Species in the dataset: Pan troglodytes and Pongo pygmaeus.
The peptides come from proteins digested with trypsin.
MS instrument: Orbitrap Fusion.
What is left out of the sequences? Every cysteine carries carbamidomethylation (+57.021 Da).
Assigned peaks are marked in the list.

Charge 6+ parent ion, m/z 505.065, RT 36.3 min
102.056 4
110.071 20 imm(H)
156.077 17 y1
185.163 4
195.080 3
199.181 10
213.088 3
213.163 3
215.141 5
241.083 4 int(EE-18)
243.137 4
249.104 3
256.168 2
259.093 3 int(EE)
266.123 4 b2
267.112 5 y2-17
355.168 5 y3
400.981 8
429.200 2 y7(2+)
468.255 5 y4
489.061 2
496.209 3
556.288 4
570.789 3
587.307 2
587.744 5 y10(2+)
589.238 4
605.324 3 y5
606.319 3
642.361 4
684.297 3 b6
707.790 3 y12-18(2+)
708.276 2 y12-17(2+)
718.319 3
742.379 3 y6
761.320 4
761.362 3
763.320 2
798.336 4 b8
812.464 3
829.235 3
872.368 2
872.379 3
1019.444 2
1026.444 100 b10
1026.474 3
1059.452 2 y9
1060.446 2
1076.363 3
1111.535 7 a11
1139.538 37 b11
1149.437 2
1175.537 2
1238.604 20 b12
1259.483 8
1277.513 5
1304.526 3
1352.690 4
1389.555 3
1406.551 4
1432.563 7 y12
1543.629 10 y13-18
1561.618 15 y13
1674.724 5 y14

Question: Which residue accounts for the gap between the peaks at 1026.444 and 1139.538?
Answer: The residue matching the gap of 113.094 is leucine or isoleucine (L/I), residue mass 113.084.

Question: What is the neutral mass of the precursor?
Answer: With 1.00728 as the proton mass, (m/z − 1.00728) × 6 = 3024.346 Da.

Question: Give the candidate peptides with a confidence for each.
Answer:
- HQHGSHGGLDIVIIEEEDDSDHHLAQH [99%]